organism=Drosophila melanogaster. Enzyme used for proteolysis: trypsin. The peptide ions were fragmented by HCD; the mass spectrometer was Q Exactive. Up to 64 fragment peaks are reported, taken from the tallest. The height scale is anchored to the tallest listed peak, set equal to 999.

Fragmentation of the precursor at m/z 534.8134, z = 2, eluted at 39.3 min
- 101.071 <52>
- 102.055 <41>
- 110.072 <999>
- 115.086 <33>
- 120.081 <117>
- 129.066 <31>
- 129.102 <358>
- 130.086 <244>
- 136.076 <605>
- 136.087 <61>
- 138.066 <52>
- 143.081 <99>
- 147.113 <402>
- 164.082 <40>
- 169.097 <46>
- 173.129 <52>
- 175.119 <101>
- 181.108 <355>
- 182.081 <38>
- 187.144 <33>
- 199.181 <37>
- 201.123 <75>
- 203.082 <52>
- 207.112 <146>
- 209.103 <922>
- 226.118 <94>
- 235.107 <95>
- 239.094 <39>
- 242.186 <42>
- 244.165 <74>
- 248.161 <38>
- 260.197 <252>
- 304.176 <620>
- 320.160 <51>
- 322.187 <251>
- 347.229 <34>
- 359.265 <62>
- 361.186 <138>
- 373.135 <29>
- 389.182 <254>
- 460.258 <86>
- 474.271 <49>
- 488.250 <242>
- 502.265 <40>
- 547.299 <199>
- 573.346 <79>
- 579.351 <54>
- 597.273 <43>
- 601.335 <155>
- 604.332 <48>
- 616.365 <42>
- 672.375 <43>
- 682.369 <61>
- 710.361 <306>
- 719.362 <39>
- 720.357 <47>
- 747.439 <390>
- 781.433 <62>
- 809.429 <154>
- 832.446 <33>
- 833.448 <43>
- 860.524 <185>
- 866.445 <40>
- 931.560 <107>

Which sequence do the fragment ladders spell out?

The neutral mass of the precursor (m/z 534.8134, 2+) is 1067.612 Da.

y ions in order from the C-terminus, measured from water plus a proton (19.018):
y1 147.113: +128.095 = K
y2 260.197: +113.084 = L/I
y3 359.265: +99.068 = V
y5 579.351: +220.086 = a gap that fits G + Y (order open)
y7 747.439: +168.088 = a gap that fits A + P (order open)
y8 860.524: +113.085 = L/I
y9 931.560: +71.036 = A
From the final y ion to the whole peptide (MH+): 137.06 = H

The b-ion series, read from the N-terminus, with a start of 1.007 (one proton):
b2 209.103: +208.096 = a gap that fits A + H (order open)
b3 322.187: +113.084 = L/I
b? 547.299: +225.112 = a gap that fits P + Q (order open)
b? 710.361: +163.062 = Y
b? 809.429: +99.068 = V
Gap from the last b ion to MH+ - H2O: 241.18 = a gap that fits K + L/I (order open)

Given the precursor mass, the b ion at 547.299 and the y ion at 579.351 break bonds that are 57.02 apart: G

Reading, N- to C-terminus: HAL[168.088]GYVLK (unresolved stretches are given as masses). Any L could be I.

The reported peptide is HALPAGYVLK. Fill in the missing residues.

PA accounts for the 168.088 gap (calc. 168.090).
Its calculated mass is 1067.613 Da, and the precursor gives 1067.612.

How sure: 99%
Assignments:
- 101.071: internal-AG-CO
- 110.072: immonium H
- 129.066: internal-AG
- 129.102: y1-H2O
- 130.086: y1-NH3
- 136.076: immonium Y
- 147.113: y1
- 169.097: internal-PA
- 181.108: a2
- 209.103: b2
- 226.118: internal-PAG
- 242.186: y2-H2O
- 260.197: y2
- 304.176: b3-H2O
- 320.160: internal-GYV
- 322.187: b3
- 359.265: y3
- 389.182: internal-PAGY
- 488.250: internal-PAGYV
- 547.299: b6
- 579.351: y5
- 601.335: internal-PAGYVL
- 682.369: a7
- 710.361: b7
- 747.439: y7
- 781.433: a8
- 809.429: b8
- 860.524: y8
- 931.560: y9